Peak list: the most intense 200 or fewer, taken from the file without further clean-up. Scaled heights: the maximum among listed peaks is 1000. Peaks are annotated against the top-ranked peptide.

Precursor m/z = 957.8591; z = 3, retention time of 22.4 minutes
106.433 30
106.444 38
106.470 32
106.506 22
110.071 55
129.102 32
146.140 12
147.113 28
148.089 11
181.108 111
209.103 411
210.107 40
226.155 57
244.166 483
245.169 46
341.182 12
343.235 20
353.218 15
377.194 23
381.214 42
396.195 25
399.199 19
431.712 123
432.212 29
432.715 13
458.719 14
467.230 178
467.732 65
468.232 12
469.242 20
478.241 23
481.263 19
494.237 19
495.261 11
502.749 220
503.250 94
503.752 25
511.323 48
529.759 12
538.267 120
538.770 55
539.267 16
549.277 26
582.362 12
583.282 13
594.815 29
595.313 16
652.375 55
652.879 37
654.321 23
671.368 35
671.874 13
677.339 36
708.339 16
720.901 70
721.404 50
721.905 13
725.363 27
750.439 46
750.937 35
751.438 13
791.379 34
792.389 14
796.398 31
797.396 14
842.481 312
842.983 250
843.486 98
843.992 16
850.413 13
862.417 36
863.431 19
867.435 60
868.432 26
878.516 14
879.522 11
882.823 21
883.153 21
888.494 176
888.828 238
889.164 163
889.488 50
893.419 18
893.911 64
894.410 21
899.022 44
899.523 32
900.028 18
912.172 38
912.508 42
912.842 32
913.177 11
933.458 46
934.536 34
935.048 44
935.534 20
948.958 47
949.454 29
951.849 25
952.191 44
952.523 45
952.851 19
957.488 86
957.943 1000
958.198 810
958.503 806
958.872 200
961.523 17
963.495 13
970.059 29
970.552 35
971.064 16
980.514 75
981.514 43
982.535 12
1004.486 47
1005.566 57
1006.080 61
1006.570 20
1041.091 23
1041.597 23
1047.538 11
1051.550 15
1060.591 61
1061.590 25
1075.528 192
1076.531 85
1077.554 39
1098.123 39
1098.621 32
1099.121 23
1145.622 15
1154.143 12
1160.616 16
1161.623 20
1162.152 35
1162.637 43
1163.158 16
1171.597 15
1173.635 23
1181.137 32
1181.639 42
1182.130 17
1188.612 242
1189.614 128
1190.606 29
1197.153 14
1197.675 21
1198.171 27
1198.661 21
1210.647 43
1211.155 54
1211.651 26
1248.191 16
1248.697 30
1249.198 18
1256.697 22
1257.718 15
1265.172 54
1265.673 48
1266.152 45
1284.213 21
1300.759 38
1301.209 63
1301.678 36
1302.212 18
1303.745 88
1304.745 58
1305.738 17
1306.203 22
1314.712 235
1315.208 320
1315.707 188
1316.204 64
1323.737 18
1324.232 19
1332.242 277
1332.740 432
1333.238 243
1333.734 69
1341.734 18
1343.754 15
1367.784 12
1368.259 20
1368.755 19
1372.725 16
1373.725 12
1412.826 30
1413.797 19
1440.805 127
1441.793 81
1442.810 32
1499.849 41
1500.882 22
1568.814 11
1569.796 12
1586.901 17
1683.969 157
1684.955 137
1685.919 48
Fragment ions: 147.113 y1, 244.166 y2, 343.235 y3, 511.323 y5, 582.362 y6, 878.516 y9, 1303.745 y13, 652.375 y13^2, 750.439 y15^2, 1586.901 y16, 1683.969 y17, 842.481 y17^2, 899.022 y18^2, 934.536 y19^2, 970.059 y20^2, 1005.566 y21^2, 1041.091 y22^2, 1098.123 y23^2, 1162.152 y24^2, 1197.675 y25^2, 1248.191 y26^2, 1332.242 y28^2, 888.494 y28^3, 912.172 y29^3, 209.103 b2, 377.194 b4, 478.241 b5, 549.277 b6, 677.339 b7, 791.379 b8, 396.195 b8^2, 862.417 b9, 431.712 b9^2, 933.458 b10, 467.230 b10^2, 1004.486 b11, 502.749 b11^2, 1075.528 b12, 538.267 b12^2, 1188.612 b13, 594.815 b13^2, 1568.814 b17, 1181.137 b25^2, 1265.172 b27^2, 1314.712 b28^2, 129.102 y1-H2O, 226.155 y2-H2O, 1323.737 y28-NH3^2, 458.719 b10-NH3^2, 494.237 b11-NH3^2, 529.759 b12-NH3^2, 1171.597 b13-NH3, 1306.203 b28-NH3^2, 181.108 a2, 1047.538 a12, 1160.616 a13, 951.849 precursor-H2O^3, 341.182 int APAT, 353.218 int AAIP, 381.214 int PSPV, 469.242 int PATAQ, 583.282 int PATAQN, 110.071 immonium H, 210.107 b2 iso1, 245.169 y2 iso1, 432.212 b9^2 iso1, 432.715 b9^2 iso2, 467.732 b10^2 iso1, 468.232 b10^2 iso2, 503.250 b11^2 iso1, 503.752 b11^2 iso2, 538.770 b12^2 iso1, 539.267 b12^2 iso2, 595.313 b13^2 iso1, 652.879 y13^2 iso1, 750.937 y15^2 iso1, 751.438 y15^2 iso2, 792.389 b8 iso1, 842.983 y17^2 iso1, 843.486 y17^2 iso2, 843.992 y17^2 iso3, 879.522 y9 iso1, 888.828 y28^3 iso1, 889.164 y28^3 iso2, 899.523 y18^2 iso1, 900.028 y18^2 iso2, 912.508 y29^3 iso1, 912.842 y29^3 iso2, 913.177 y29^3 iso3, 952.191 precursor-H2O^3 iso1, 952.523 precursor-H2O^3 iso2, 952.851 precursor-H2O^3 iso3, 1041.597 y22^2 iso1, 1076.531 b12 iso1, 1098.621 y23^2 iso1, 1099.121 y23^2 iso2, 1161.623 a13 iso1, 1181.639 b25^2 iso1, 1189.614 b13 iso1, 1198.171 y25^2 iso1, 1248.697 y26^2 iso1, 1249.198 y26^2 iso2, 1265.673 b27^2 iso1, 1304.745 y13 iso1, 1305.738 y13 iso2, 1315.208 b28^2 iso1, 1315.707 b28^2 iso2, 1316.204 b28^2 iso3, 1324.232 y28-NH3^2 iso1, 1332.740 y28^2 iso1, 1333.238 y28^2 iso2, 1333.734 y28^2 iso3
What it could be:
1) HAPATAQNAAAAIPSPVPATRPAQAPAVPK: 0.99
Share of listed intensity explained: 60% | Backbone bonds with an ion: 21 of 29 | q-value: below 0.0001 | From protein: Serine/threonine protein kinase (Amuc_0196, B2UM91) | Protein's organism: Akkermansia muciniphila | Order not fixed by the main ion series: P3-A4, P16-V17, P18-R21, P22-Q24, P26-A27

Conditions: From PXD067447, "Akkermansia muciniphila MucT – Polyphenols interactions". Taxonomy: Akkermansia muciniphila ATCC BAA-835. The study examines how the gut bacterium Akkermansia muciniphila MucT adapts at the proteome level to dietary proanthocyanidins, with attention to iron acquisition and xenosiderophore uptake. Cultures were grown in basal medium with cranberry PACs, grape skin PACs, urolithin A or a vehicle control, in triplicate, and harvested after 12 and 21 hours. Recorded for this sample: strain: MucT (ATCC BAA-835); material: cells; medium: basal medium; treatment: vehicle control; time: 21 h. Digestion protease: trypsin. The instrument was Orbitrap Exploris 480, and the fragmentation method was HCD.